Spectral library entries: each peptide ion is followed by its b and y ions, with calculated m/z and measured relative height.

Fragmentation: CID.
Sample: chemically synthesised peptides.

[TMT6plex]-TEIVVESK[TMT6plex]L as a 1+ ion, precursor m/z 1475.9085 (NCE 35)
"1344.8138","1.00" <b8>
"771.4814","0.47" <b5>
"900.5240","0.44" <b6>
"672.4130","0.41" <b4>
"573.3445","0.31" <b3>
"576.3918","0.31" <y3>
"804.5028","0.25" <y5>
"987.5560","0.25" <b7>
"1016.6553","0.24" <y7>
"705.4344","0.19" <y4>
"903.5712","0.16" <y6>
"1145.6979","0.12" <y8>
"460.2605","0.11" <b2>
"489.3598","0.07" <y2>

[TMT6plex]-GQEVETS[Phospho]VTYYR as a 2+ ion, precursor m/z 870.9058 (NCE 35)
"772.4039","1.00" <b5>
"701.3617","0.74" <y5>
"602.2933","0.66" <y4>
"643.3613","0.43" <b4>
"969.4077","0.35" <y7>
"501.2456","0.33" <y3>
"544.2928","0.27" <b3>
"338.1823","0.14" <y2>
"1566.6926","0.14" <b11>
"873.4515","0.13" <b6>
"1040.4498","0.13" <b7>
"1098.4503","0.12" <y8>
"1197.5188","0.08" <y9>
"1403.6293","0.06" <b10>
"415.2502","0.05" <b2>
"485.2075","0.05" <y7++>
"1240.5660","0.05" <b9>
"1139.5183","0.04" <b8>
"663.7843","0.03" <y10++>
"549.7288","0.02" <y8++>
"599.2630","0.01" <y9++>
"1326.5613","0.01" <y10>

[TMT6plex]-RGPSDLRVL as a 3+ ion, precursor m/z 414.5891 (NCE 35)
"371.7059","1.00" <b5++>
"500.3555","0.61" <y4>
"387.2714","0.19" <y3>
"428.7480","0.08" <y8++>
"615.3824","0.08" <y5>
"194.1394","0.06" <y3++>
"222.1500","0.06" <b2++>

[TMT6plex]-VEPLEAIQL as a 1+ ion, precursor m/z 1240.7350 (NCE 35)
"981.5818","1.00" <b7>
"868.4977","0.78" <b6>
"1109.6404","0.72" <b8>
"797.4606","0.53" <b5>
"458.2812","0.24" <b2>
"668.4180","0.14" <b4>
"783.4611","0.09" <y7>
"555.3340","0.04" <b3>
"912.5037","0.03" <y8>

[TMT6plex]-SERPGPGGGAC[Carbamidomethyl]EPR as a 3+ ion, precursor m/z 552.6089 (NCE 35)
"692.8275","1.00" <b12++>
"272.1717","0.54" <y2>
"605.7909","0.23" <y12++>
"628.3062","0.15" <b11++>
"446.2448","0.11" <b2>
"741.3539","0.09" <b13++>
"175.1190","0.07" <y1>
"527.7404","0.07" <y11++>
"450.7032","0.05" <y9++>
"512.7723","0.04" <b9++>
"301.6766","0.03" <b3++>
"350.2030","0.03" <b4++>
"602.3459","0.03" <b3>
"670.3122","0.03" <y13++>
"803.3464","0.03" <y8>
"900.3992","0.03" <y9>
"317.2022","0.02" <b1>
"479.2140","0.02" <y10++>
"561.2449","0.02" <y4>
"1054.4735","0.02" <y11>
"378.7137","0.01" <b5++>
"632.2820","0.01" <y5>
"689.3035","0.01" <y6>

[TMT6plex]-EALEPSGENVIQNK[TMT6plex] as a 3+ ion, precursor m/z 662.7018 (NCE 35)
"618.3773","1.00" <y3>
"490.3187","0.71" <y2>
"731.4613","0.68" <y4>
"672.3766","0.65" <b4>
"376.2757","0.41" <y1>
"366.2343","0.24" <y4++>
"543.3340","0.21" <b3>
"1255.6367","0.18" <b10>
"472.7899","0.15" <y6++>
"309.6923","0.12" <y3++>
"565.8220","0.12" <y8++>
"769.4293","0.12" <b5>
"830.5297","0.09" <y5>
"856.4614","0.09" <b6>
"1042.5254","0.09" <b8>
"1368.7208","0.09" <b11>
"609.3380","0.06" <y9++>
"722.3857","0.06" <y11++>
"913.4828","0.06" <b7>
"944.5726","0.06" <y6>
"1156.5684","0.06" <b9>
"359.2128","0.03" <b1>
"778.9277","0.03" <y12++>
"814.4463","0.03" <y13++>

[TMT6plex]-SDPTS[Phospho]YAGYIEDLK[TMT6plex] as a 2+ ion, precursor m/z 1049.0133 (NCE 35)
"1031.4285","1.00" <b7>
"376.2757","0.89" <y1>
"432.2292","0.85" <b2>
"1009.5767","0.55" <y6>
"489.3598","0.47" <y2>
"1300.6986","0.32" <y9>
"1568.7446","0.27" <y11>
"1665.7975","0.27" <y12>
"846.5134","0.25" <y5>
"1066.5981","0.20" <y7>
"890.9158","0.19" <y13++>
"1137.6353","0.19" <y8>
"733.4293","0.17" <y4>
"604.3867","0.14" <y3>
"529.2819","0.13" <b3>
"1608.6669","0.13" <b12>
"960.3913","0.12" <b6>
"734.3521","0.11" <y10++>
"833.4023","0.11" <y12++>
"630.3297","0.10" <b4>
"1493.6399","0.10" <b11>
"784.8760","0.09" <y11++>
"797.3280","0.08" <b5>
"1364.5973","0.08" <b10>
"1467.6970","0.08" <y10>
"1251.5132","0.07" <b9>
"1088.4498","0.06" <b8>
"1721.7509","0.06" <b13>
"317.2022","0.04" <b1>
"650.8530","0.04" <y9++>
"569.3213","0.02" <y8++>
"1780.8243","0.02" <y13>

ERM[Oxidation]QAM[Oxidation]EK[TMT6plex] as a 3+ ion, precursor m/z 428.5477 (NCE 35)
"505.3183","1.00" <y2>
"376.2757","0.57" <y1>
"326.6805","0.51" <y3++>
"390.1624","0.26" <b6++>
"652.3537","0.19" <y3>
"362.1991","0.18" <y4++>
"632.2820","0.12" <b5>
"454.6837","0.08" <b7++>
"316.6447","0.07" <b5++>
"253.1628","0.06" <y2++>
"499.7461","0.06" <y6++>
"561.2449","0.06" <b4>
"286.1510","0.02" <b2>
"281.1261","0.01" <b4++>
"577.7966","0.01" <y7++>

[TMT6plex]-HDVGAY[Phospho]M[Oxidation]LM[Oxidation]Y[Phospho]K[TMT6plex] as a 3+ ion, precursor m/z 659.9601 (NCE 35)
"638.3459","1.00" <b4>
"619.3054","0.59" <y2>
"550.2277","0.51" <b7++>
"606.7697","0.32" <b8++>
"376.2757","0.27" <y1>
"801.8022","0.24" <b10++>
"766.3408","0.23" <y3>
"680.2874","0.22" <b9++>
"440.2161","0.21" <y4++>
"476.7100","0.16" <b6++>
"513.7338","0.15" <y5++>
"635.2486","0.14" <y6++>
"879.4249","0.12" <y4>
"383.6740","0.11" <y3++>
"581.3245","0.11" <b3>
"699.2779","0.11" <y8++>
"709.3831","0.11" <b5>
"1099.4481","0.11" <b7>
"952.4127","0.10" <b6>
"482.2561","0.08" <b2>
"748.8121","0.06" <y9++>
"1212.5322","0.04" <b8>
"367.2291","0.02" <b1>
"670.7672","0.02" <y7++>
"1026.4602","0.01" <y5>

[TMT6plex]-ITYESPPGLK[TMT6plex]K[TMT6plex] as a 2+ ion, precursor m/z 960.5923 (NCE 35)
"1097.7446","1.00" <y6>
"823.4399","0.67" <b5>
"736.4079","0.63" <b4>
"1184.7767","0.51" <y7>
"1000.6919","0.29" <y5>
"1577.9303","0.24" <y10>
"789.4688","0.18" <y10++>
"549.3760","0.17" <y6++>
"592.8920","0.14" <y7++>
"733.5336","0.14" <y2>
"1313.8193","0.14" <y8>
"772.9581","0.13" <b10++>
"903.6392","0.13" <y4>
"343.2543","0.12" <b1>
"607.3653","0.12" <b3>
"1476.8827","0.11" <y9>
"444.3019","0.09" <b2>
"1187.6510","0.08" <b9>
"376.2757","0.07" <y1>
"1544.9088","0.07" <b10>
"846.6177","0.05" <y3>
"738.9449","0.04" <y9++>
"920.4927","0.04" <b6>
"500.8496","0.03" <y5++>
"657.4133","0.02" <y8++>
"1074.5669","0.02" <b8>